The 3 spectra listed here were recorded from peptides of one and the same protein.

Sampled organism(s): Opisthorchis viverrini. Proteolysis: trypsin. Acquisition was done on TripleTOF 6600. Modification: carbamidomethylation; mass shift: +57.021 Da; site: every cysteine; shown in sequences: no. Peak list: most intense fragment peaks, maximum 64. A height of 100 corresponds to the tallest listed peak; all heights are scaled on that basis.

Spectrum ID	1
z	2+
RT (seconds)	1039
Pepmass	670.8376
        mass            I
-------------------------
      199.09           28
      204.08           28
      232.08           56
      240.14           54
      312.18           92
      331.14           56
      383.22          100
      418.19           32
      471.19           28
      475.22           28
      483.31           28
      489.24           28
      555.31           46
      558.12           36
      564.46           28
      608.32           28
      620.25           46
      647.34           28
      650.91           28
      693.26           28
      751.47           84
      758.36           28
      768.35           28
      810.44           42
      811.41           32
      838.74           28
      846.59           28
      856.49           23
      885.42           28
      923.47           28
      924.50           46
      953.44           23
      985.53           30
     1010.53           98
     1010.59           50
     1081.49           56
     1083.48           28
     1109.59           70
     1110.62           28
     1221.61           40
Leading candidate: ACVSGDGVLVAHR, probability 99%
Fragment annotation: 204.08 -> a2, 232.08 -> b2, 312.18 -> y2, 331.14 -> b3, 383.22 -> y3, 418.19 -> b4, 475.22 -> b5, 555.31 -> y11++, 751.47 -> y7, 923.47 -> y9, 1010.53 -> y10, 1109.59 -> y11

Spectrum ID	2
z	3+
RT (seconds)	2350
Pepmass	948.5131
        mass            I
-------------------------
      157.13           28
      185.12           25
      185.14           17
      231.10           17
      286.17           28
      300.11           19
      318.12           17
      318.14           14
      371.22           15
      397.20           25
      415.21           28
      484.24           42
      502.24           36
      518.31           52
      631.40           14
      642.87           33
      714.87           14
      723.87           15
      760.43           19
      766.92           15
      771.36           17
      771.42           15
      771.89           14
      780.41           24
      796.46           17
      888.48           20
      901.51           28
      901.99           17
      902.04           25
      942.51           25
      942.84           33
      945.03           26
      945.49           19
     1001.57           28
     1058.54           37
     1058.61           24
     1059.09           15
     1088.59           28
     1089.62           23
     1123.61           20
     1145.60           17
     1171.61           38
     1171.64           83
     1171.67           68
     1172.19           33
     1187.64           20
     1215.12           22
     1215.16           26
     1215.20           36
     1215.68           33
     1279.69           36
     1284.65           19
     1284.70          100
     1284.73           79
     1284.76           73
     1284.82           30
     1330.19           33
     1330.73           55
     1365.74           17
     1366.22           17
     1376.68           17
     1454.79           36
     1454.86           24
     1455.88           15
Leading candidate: LATESPENLSPLHGIPVSLQELFPVR, probability 99%
Fragment annotation: 157.13 -> a2, 185.12 -> b2, 231.10 -> int TE, 286.17 -> b3, 397.20 -> b4-H2O, 415.21 -> b4, 484.24 -> b5-H2O, 502.24 -> b5, 518.31 -> y4, 631.40 -> y5, 642.87 -> y11++, 714.87 -> b14-H2O++, 723.87 -> b14++, 760.43 -> y6, 771.42 -> b15-H2O++, 771.89 -> b15-NH3++, 780.41 -> b15++, 796.46 -> y14++, 888.48 -> y7, 901.51 -> y16++, 942.51 -> prec-H2O+++, 942.84 -> prec-NH3+++, 945.03 -> y17++, 1001.57 -> y8, 1058.61 -> y19++, 1088.59 -> y9, 1171.64 -> y21++, 1187.64 -> y10, 1215.16 -> y22++, 1279.69 -> y23++, 1284.73 -> y11, 1330.19 -> y24++, 1365.74 -> y25++, 1454.86 -> y13, 1455.88 -> y13 isotope

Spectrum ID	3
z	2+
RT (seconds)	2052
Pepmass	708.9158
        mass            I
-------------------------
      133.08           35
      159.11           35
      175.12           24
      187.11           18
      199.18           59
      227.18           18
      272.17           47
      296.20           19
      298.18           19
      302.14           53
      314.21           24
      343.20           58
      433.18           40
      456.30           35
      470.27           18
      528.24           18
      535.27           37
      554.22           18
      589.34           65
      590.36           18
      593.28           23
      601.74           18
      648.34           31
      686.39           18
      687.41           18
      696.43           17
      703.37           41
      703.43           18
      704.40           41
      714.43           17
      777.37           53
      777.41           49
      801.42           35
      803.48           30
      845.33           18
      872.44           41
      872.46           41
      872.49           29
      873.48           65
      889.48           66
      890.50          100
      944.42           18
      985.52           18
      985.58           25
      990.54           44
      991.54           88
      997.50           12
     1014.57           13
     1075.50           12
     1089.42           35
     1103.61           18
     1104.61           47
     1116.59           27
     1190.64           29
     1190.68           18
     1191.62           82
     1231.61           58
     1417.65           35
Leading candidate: LLSLTSVNPIFGR, probability 99%
Fragment annotation: 175.12 -> y1, 199.18 -> a2, 227.18 -> b2, 296.20 -> b3-H2O, 314.21 -> b3, 589.34 -> y5, 696.43 -> b7-H2O, 703.37 -> y6, 714.43 -> b7, 872.46 -> y8-NH3, 889.48 -> y8, 990.54 -> y9, 1103.61 -> y10, 1190.64 -> y11

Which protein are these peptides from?
Amidase domain-containing protein (T265_08816, A0A075A737).

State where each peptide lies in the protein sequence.
LATESPENLSPLHGIPVSLQELFPVR (168-193), LLSLTSVNPIFGR (236-248), ACVSGDGVLVAHR (258-270).

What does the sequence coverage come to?
52 of 626 residues; coverage 8%.